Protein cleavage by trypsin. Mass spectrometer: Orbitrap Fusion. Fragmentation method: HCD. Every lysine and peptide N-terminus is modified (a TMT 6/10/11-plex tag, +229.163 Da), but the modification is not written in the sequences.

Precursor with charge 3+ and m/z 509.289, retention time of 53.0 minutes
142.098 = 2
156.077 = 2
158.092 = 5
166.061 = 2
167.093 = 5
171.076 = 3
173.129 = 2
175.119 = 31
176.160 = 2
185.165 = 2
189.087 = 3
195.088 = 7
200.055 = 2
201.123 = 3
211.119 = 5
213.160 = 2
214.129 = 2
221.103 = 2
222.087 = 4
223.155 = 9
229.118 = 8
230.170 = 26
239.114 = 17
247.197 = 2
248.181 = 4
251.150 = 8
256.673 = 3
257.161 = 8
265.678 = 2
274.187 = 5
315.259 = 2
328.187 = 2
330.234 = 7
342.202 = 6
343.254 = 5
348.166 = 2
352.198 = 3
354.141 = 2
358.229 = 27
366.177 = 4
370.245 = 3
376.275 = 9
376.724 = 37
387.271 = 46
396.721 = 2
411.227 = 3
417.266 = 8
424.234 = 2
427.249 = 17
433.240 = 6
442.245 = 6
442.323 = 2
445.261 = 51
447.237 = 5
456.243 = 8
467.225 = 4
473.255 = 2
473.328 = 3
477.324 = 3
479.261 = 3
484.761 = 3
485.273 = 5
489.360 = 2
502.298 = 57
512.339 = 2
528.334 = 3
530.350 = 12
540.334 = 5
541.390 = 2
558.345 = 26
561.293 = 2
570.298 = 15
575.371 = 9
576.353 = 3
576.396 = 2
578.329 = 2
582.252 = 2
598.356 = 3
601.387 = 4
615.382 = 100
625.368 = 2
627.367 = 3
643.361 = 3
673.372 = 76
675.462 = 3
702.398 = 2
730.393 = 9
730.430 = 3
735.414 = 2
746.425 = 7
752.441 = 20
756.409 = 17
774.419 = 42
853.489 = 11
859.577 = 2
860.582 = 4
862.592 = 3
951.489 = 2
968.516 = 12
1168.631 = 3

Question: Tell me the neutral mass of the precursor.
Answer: By the relation M = (m/z − 1.00728) × 3, M is 1524.845 Da.

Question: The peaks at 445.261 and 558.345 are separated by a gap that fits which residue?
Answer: A difference of 113.084 is observed; it matches leucine or isoleucine (L/I), residue mass 113.084.

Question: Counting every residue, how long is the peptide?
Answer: 11 residues.

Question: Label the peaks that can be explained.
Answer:
y1 +R: 175.12
y2 +V: 274.19
y3 +L: 387.27
y4 +D: 502.30
y5 +L: 615.38
y6 +H: 752.44
y6²⁺: 376.72
y7 +T: 853.49
y7²⁺: 427.25
y8 +D: 968.52
y8²⁺: 484.76
y10 +SI: 1168.63
b1 +Q: 358.23
b2 +S: 445.26
b3 +I: 558.35
b4 +D: 673.37
b5 +T: 774.42
b6²⁺ +H: 456.24
b8²⁺ +LD: 570.30
y1-NH3: 158.09
y2-NH3: 257.16
y3-NH3: 370.25
y4-NH3: 485.27
y5-NH3: 598.36
y6-NH3: 735.41
y8-NH3: 951.49
b3-H2O: 540.33
b5-H2O: 756.41
b6-H2O²⁺: 447.24
b8-H2O²⁺: 561.29
a1: 330.23
a2: 417.27
a3: 530.35
a5: 746.43
int. SI-CO: 173.13
int. LV-CO: 185.17
int. SI: 201.12
int. TH-CO: 211.12
int. LV: 213.16
int. TH-H2O: 221.10
int. HL-CO: 223.16
int. ID: 229.12
int. TH: 239.11
int. HL: 251.15
int. DLV: 328.19
int. LDL: 342.20
int. THL: 352.20
int. DTH: 354.14
int. HLD: 366.18
int. IDTH: 467.23
int. HLDL: 479.26
intact tag: 230.17

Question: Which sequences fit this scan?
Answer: QSIDTHLDLVR - 99%